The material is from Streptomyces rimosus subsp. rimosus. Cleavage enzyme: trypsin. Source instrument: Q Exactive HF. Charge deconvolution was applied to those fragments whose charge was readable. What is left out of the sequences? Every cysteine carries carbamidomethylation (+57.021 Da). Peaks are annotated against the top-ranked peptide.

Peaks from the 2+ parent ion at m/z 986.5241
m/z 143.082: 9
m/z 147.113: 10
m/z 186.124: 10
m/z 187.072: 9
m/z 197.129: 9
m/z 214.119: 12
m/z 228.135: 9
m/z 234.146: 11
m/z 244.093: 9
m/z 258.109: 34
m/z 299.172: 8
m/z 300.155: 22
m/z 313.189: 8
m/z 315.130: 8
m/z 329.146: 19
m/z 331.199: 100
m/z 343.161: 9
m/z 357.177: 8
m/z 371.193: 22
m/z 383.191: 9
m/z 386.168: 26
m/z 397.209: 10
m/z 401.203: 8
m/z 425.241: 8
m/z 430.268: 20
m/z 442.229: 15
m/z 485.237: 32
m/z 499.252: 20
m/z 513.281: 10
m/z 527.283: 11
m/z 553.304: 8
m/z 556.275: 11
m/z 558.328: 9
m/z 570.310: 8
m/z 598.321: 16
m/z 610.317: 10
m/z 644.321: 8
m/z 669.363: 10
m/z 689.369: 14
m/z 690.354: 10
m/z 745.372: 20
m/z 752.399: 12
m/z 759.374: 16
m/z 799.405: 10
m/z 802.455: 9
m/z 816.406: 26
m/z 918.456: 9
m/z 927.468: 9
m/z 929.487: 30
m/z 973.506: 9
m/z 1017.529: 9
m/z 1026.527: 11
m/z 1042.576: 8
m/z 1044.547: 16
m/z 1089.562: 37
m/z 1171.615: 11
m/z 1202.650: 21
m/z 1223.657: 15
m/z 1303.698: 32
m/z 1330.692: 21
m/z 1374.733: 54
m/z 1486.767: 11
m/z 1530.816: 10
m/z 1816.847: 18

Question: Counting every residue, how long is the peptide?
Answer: The peptide has 20 residues.

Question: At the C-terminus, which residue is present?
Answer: K = lysine.

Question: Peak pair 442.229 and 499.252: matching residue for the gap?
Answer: A residue mass of 57.021, that of glycine (G), matches the observed gap of 57.023.

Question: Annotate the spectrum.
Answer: 143.082 = b2; 147.113 = y1; 187.072 = internal DA; 197.129 = internal VP; 228.135 = internal QV; 234.146 = y2; 244.093 = internal DAG; 299.172 = internal AGVA; 300.155 = internal AID; 313.189 = y3-18; 331.199 = y3; 343.161 = internal DAGV; 357.177 = internal IDAG; 371.193 = b4; 401.203 = internal LTGE; 430.268 = y4; 442.229 = b5; 499.252 = b6; 558.328 = y5; 598.321 = b7; 669.363 = b8; 689.369 = y6; 752.399 = b9-18; 802.455 = y7; 1089.562 = y10; 1202.650 = y11; 1303.698 = y12; 1374.733 = y13; 1530.816 = y15

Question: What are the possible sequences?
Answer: AAIDAGVATLTGEIMQVPSK - high

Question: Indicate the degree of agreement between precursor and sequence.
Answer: -0.5 ppm, based on a calculated m/z of 986.5246.

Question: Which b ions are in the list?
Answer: b2, b4, b5, b6, b7 and b8.